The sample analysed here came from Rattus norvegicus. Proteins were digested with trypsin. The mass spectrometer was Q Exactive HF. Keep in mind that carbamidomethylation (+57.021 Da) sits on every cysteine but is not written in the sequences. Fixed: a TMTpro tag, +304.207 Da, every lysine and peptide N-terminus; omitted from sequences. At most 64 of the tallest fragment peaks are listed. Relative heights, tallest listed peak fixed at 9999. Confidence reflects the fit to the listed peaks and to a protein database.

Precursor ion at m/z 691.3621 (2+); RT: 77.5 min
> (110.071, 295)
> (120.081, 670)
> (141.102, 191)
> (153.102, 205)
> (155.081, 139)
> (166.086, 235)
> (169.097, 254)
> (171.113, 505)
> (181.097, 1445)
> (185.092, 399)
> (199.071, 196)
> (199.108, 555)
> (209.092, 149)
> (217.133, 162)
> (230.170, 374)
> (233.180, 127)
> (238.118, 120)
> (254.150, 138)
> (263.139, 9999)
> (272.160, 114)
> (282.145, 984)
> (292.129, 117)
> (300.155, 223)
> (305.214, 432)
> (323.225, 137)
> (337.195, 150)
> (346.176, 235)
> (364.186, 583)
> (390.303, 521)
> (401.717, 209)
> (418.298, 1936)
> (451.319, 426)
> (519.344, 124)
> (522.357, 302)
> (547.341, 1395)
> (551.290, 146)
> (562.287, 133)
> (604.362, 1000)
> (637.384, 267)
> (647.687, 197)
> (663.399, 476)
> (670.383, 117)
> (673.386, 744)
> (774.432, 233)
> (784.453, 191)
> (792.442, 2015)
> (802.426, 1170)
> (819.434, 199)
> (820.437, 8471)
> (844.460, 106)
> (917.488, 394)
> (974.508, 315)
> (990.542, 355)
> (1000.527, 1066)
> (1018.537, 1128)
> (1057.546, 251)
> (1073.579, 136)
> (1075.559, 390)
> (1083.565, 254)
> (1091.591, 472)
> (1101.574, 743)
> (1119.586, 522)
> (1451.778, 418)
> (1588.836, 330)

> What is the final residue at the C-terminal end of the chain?
That is phenylalanine (F).

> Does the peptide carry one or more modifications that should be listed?
No modifications to list.

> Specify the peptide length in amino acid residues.
It contains 10 residues.

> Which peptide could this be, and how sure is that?
IEGSEPTTPF
Estimated confidence: near certain

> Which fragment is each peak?
m/z 166.086: y1 +F
m/z 263.139: y2 +P
m/z 364.186: y3 +T
m/z 562.287: y5 +PT
m/z 418.298: b1 +I
m/z 547.341: b2 +E
m/z 604.362: b3 +G
m/z 820.437: b5 +SE
m/z 917.488: b6 +P
m/z 1018.537: b7 +T
m/z 1119.586: b8 +T
m/z 346.176: y3-H2O
m/z 673.386: b4-H2O
m/z 802.426: b5-H2O
m/z 1000.527: b7-H2O
m/z 1101.574: b8-H2O
m/z 390.303: a1
m/z 519.344: a2
m/z 792.442: a5
m/z 990.542: a7
m/z 1091.591: a8
m/z 171.113: internal PT-CO
m/z 181.097: internal PT-H2O
m/z 199.108: internal PT
m/z 282.145: internal PTT-H2O
m/z 300.155: internal PTT
m/z 120.081: immonium F
m/z 305.214: cleaved tag

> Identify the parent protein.
Nucleolin (Ncl, P13383), residues 302 to 311; it is shared, with other genes numbering 1.

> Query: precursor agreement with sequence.
Expected m/z 691.3622; deviation -0.1 ppm.